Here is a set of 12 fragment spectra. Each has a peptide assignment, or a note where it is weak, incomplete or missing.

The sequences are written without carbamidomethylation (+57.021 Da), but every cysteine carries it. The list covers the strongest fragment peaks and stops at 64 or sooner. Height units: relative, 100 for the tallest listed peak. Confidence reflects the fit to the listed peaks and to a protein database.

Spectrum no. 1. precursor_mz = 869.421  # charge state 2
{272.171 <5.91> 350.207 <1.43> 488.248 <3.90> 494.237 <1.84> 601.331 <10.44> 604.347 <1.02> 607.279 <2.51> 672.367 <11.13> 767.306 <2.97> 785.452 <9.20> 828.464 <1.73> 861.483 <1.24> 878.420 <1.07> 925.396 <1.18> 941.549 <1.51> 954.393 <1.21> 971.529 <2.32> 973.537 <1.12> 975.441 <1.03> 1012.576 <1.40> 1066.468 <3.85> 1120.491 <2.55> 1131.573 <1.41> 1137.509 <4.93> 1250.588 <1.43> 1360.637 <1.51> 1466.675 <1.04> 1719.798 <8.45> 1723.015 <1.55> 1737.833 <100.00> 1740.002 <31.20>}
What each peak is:
y2 272.171
y4 488.248
y5 601.331
y6 672.367
y7 785.452
y8 971.529
y9 1131.573
y11 1360.637
b4 607.279
b5 767.306
b7 1066.468
b8 1137.509
b9 1250.588
b11 1466.675
b8-NH3 1120.491
a2 350.207
prec 1737.833
Suggested sequence: K(hib)YDNCWLALTDPR (strong, 90%)
Backbone bonds with an ion: 8 of 12
Organism: Mus musculus
Precursor neutral mass: 1736.827 Da

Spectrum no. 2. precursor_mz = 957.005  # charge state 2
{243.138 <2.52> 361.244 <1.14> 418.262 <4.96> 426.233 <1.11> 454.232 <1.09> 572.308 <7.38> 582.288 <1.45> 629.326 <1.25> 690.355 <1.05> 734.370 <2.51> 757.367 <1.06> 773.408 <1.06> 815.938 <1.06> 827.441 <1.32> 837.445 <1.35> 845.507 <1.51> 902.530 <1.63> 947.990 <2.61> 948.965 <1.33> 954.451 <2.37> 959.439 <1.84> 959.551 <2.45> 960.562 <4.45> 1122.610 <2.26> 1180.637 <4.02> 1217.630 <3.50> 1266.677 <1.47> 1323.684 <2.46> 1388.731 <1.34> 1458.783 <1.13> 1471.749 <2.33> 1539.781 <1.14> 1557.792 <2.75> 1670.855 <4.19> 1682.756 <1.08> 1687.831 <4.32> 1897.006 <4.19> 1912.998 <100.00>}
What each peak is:
y2 361.244
y3 418.262
y7 845.507
y8 902.530
y9 959.551
y10 1122.610
y12 1266.677
y13 1323.684
y15 1557.792
y16 1670.855
b2 243.138
b7 734.370
b9 954.451
y15-H2O 1539.781
y16-NH3²⁺ 827.441
b5-H2O 572.308
b6-H2O 629.326
prec-H2O²⁺ 947.990
prec 1912.998
Suggested sequence: EIISFGSGYGGNSLLGK(hib)K (strong, 90%)
Backbone bonds with an ion: 11 of 17
Organism: Mus musculus
Precursor neutral mass: 1911.995 Da

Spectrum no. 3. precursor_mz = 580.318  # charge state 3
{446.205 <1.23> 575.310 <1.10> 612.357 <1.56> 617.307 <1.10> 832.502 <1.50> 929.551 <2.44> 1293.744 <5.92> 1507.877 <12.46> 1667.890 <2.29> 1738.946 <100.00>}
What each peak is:
y7 832.502
y8 929.551
y12 1293.744
y13 1507.877
y14 1667.890
b3 446.205
prec 1738.946
Suggested sequence: ACK(hib)AVGHPFVIQLGR (weak, 40%); else none of these (weak, 60%)
Precursor neutral mass: 1737.932 Da

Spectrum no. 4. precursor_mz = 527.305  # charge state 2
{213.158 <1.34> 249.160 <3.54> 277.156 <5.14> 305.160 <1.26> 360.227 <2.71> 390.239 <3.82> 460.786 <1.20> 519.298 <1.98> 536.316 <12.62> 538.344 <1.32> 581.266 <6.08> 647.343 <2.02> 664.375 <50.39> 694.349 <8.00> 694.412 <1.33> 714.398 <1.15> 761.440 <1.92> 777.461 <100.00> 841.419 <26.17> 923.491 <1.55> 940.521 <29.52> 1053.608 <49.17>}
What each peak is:
y3 536.316
y4 664.375
y5 777.461
y6 940.521
b2 277.156
b3 390.239
y2-NH3 305.160
y3-NH3 519.298
y4-NH3 647.343
y6-NH3 923.491
a2 249.160
prec 1053.608
Suggested sequence: LYLQK(hib)FR (strong, 90%)
Backbone bonds with an ion: 4 of 6
Organism: Mus musculus
Precursor neutral mass: 1052.595 Da

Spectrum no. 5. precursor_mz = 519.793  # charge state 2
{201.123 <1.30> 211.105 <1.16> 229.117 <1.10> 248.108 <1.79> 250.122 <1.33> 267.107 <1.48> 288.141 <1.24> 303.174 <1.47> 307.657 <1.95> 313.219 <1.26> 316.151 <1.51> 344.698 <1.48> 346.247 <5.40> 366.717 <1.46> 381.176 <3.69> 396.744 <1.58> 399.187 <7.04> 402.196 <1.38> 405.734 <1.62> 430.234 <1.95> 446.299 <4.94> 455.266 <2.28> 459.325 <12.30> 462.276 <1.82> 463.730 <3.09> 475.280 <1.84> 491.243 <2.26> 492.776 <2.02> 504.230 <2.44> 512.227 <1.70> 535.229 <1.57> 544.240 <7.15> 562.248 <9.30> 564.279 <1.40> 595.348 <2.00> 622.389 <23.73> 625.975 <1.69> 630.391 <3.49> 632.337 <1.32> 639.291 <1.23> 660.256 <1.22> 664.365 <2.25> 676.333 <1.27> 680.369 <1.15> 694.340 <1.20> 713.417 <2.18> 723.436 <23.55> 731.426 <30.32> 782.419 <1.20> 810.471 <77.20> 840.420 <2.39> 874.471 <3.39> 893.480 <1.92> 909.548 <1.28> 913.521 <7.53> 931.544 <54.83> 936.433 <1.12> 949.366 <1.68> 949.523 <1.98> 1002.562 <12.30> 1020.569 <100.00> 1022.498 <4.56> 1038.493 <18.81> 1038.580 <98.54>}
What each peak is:
y4 595.348
y5 723.436
y6 810.471
y6²⁺ 405.734
y7 909.548
y7²⁺ 455.266
b2 229.117
b3 316.151
b2-H2O 211.105
b7-H2O 874.471
a2 201.123
prec 1038.580
Suggested sequence: EVSKSK(hib)FK (moderate, 65%); else EVSKSKFK(hib) (very weak, 15%); else EVSK(hib)SKFK (very weak, 10%); else none of these (very weak, 10%)
Too few site-determining ions to place the modification firmly.
Organism: Mus musculus
Precursor neutral mass: 1037.571 Da

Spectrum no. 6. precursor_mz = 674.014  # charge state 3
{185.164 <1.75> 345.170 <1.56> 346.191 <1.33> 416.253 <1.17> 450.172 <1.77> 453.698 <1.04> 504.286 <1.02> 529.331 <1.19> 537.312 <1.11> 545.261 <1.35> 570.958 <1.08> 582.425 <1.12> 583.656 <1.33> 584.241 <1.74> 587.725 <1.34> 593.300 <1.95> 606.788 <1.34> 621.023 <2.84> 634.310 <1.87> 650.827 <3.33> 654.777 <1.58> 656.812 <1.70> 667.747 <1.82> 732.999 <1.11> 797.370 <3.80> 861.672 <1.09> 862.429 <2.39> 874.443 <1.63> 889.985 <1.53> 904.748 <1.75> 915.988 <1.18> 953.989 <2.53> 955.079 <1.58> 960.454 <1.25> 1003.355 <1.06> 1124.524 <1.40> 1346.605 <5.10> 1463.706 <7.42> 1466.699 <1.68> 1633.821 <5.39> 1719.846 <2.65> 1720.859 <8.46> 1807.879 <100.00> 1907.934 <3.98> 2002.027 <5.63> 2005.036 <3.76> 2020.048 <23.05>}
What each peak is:
y3 450.172
y6 797.370
y10²⁺ 650.827
y11 1463.706
y13 1633.821
y14 1720.859
y15 1807.879
y16²⁺ 953.989
a2 185.164
Suggested sequence: LVSSGIYK(hib)AAFPLHDCR (strong, 85%); else none of these (very weak, 15%)
Backbone bonds with an ion: 8 of 16
Organism: Mus musculus
Precursor neutral mass: 2019.020 Da

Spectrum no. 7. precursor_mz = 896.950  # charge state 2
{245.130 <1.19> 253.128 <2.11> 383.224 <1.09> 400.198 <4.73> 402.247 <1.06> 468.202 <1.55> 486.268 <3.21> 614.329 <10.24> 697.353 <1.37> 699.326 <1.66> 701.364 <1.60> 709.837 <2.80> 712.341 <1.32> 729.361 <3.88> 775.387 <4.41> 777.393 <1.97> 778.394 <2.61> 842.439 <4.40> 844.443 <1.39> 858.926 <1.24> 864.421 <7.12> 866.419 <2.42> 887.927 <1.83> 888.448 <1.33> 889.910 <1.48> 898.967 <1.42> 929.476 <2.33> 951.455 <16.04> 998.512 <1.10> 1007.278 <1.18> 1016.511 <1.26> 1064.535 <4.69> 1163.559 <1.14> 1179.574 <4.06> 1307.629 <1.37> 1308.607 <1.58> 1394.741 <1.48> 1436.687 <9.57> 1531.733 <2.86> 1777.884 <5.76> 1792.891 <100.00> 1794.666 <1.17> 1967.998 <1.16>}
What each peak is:
y2 253.128
y3 400.198
y5 777.393
y6 864.421
y7 951.455
y8 1064.535
y10 1307.629
b2 245.130
b4 486.268
b5 614.329
b6 729.361
b7 842.439
b8 929.476
b9 1016.511
b10 1179.574
b11²⁺ 697.353
y11-NH3²⁺ 709.837
y12-NH3 1531.733
b6-NH3 712.341
b9-H2O 998.512
a6 701.364
prec-NH3²⁺ 888.448
prec 1792.891
Suggested sequence: MLLQQDLSSYK(hib)FPH (strong, 90%)
Backbone bonds with an ion: 10 of 13
Organism: Mus musculus
Precursor neutral mass: 1791.885 Da

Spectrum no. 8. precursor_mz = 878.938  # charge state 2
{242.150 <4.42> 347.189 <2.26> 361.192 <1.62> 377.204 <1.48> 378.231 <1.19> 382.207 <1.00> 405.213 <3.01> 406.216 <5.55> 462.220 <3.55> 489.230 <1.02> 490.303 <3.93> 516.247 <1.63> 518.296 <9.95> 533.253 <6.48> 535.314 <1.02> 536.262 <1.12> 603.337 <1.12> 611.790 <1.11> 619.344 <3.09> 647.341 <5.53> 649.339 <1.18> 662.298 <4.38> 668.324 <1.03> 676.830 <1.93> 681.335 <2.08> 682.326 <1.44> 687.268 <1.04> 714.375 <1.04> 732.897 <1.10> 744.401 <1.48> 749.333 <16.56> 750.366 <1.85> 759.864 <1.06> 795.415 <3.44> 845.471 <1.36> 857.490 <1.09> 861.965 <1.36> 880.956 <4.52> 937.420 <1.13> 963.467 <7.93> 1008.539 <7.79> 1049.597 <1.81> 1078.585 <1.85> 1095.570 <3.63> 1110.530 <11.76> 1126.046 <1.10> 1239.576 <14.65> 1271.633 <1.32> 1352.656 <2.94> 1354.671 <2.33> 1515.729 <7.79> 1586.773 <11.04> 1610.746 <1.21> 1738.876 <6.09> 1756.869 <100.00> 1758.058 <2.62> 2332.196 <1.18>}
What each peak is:
y3 347.189
y4 462.220
y5 533.253
y6 662.298
y7 749.333
y8 963.467
y9 1110.530
y10 1239.576
y11 1352.656
y11²⁺ 676.830
y12 1515.729
y13 1586.773
b3 242.150
b4 405.213
b5 518.296
b6 647.341
b8 1008.539
b9 1095.570
b14 1610.746
y11-NH3²⁺ 668.324
a5 490.303
a6 619.344
prec 1756.869
Suggested sequence: GIAYIEFK(hib)SEADAEK (strong, 90%)
Backbone bonds with an ion: 12 of 14
Organism: Mus musculus
Precursor neutral mass: 1755.861 Da

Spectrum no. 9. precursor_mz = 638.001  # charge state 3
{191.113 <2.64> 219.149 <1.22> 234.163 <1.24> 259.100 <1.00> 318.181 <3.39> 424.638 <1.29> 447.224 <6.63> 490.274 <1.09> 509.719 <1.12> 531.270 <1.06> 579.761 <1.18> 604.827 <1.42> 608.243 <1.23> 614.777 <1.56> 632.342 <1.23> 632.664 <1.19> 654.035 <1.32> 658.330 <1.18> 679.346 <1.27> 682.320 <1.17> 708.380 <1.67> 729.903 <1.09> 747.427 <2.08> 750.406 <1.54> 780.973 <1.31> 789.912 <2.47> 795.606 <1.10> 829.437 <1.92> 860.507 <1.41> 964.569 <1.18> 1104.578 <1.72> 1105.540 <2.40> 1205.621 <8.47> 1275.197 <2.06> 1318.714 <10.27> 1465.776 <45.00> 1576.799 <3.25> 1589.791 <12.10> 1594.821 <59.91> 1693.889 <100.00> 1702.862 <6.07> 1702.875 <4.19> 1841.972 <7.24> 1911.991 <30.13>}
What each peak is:
y5 747.427
y6 860.507
y8 1104.578
y9 1205.621
y10 1318.714
y11 1465.776
y12 1594.821
y13 1693.889
b3 318.181
b4 447.224
y12-H2O 1576.799
prec 1911.991
Suggested sequence: AFVEFLTDEIKEEK(hib)K (weak, 50%); else AFVEFLTDEIK(hib)EEKK (very weak, 35%)
Too few site-determining ions to place the modification firmly.
Organism: Mus musculus
Precursor neutral mass: 1910.981 Da

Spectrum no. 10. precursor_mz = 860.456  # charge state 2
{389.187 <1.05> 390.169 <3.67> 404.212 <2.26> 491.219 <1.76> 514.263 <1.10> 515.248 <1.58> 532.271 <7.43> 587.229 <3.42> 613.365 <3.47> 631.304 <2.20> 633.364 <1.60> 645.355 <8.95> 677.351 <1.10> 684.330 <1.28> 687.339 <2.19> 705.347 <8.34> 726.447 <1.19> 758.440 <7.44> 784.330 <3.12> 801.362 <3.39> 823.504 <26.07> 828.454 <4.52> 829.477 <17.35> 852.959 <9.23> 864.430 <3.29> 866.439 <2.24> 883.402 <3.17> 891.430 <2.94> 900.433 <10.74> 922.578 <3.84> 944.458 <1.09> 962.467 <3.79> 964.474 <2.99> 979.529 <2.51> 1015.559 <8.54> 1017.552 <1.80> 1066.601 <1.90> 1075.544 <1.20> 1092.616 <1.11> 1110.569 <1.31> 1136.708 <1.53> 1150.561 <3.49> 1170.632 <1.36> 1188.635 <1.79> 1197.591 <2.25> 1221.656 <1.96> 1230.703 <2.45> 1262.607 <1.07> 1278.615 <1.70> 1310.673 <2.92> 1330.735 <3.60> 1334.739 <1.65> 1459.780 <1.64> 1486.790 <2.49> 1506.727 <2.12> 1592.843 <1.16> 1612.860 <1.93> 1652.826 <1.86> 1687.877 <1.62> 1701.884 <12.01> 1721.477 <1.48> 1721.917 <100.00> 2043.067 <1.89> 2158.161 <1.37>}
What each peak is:
y3 404.212
y4 532.271
y5 645.355
y6 758.440
y7 829.477
y8 1015.559
y10 1330.735
y11 1459.780
b3 390.169
b4 491.219
b5 705.347
b6 891.430
b7 962.467
b8 1075.544
b9 1188.635
y4-H2O 514.263
y4-NH3 515.248
b5-H2O 687.339
b7-H2O 944.458
b9-H2O 1170.632
a5 677.351
prec-CH4SO²⁺ 828.454
int(ETK(hib)W) 631.304
Suggested sequence: M(ox)LETK(hib)WALLQEQK (strong, 90%)
Backbone bonds with an ion: 9 of 12
Organism: Mus musculus
Precursor neutral mass: 1718.897 Da

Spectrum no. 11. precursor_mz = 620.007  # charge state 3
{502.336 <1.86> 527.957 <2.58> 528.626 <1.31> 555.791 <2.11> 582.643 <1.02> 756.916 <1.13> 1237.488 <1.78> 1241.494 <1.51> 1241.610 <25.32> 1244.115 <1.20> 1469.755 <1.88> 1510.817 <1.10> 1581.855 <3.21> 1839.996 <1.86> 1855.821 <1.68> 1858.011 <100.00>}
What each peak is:
y4 502.336
y11 1510.817
y12 1581.855
y12³⁺ 527.957
b11 1469.755
prec 1858.011
Suggested sequence: LYAHK(hib)LEFMHILTR (very weak, 30%); else none of these (moderate, 70%)
Precursor neutral mass: 1856.999 Da

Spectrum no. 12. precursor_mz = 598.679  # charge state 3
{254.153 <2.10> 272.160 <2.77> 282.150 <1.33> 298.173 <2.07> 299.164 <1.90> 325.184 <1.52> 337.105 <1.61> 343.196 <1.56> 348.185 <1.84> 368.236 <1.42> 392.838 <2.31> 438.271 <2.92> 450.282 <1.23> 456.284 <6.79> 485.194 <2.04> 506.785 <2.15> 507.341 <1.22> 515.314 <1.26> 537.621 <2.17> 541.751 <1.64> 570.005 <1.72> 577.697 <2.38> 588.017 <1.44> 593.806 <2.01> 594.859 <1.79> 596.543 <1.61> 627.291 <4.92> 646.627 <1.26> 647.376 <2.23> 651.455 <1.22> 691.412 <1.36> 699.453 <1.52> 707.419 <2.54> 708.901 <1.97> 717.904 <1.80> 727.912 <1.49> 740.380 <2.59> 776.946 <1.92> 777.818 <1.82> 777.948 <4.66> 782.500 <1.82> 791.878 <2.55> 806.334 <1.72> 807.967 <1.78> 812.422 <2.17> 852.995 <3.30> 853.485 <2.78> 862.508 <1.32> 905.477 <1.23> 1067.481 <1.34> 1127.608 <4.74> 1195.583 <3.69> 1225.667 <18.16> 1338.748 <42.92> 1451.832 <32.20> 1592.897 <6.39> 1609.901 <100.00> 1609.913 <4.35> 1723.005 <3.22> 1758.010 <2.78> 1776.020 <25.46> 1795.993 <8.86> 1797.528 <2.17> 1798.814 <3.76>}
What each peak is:
y5 627.291
y6 740.380
y10 1225.667
y11 1338.748
y12 1451.832
y13²⁺ 776.946
y14 1609.901
y15 1723.005
b4 343.196
b5 456.284
y12-NH3²⁺ 717.904
y14-NH3 1592.897
y15-H2O²⁺ 852.995
y15-NH3²⁺ 853.485
b4-H2O 325.184
b5-H2O 438.271
int(IGT) 272.160
Suggested sequence: AIGTLIVTK(hib)AIHSNNR (strong, 85%); else none of these (very weak, 15%)
Backbone bonds with an ion: 8 of 15
Organism: Mus musculus
Precursor neutral mass: 1793.015 Da

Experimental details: The sample under study is from Mus musculus. Kidney tissue ground in liquid nitrogen and lysed in 8 M urea with deacetylase inhibitors (NAM, TSA). Proteins reduced with DTT, alkylated with iodoacetamide and digested with trypsin. Lactyl-lysine peptides enriched, analysed by LC-MS/MS on a timsTOF Pro. Proteins were cut into peptides with trypsin. Spectrometer: timsTOF Pro. The peak lists were processed by MaxQuant, which moves fragments of known charge to their 1+ m/z.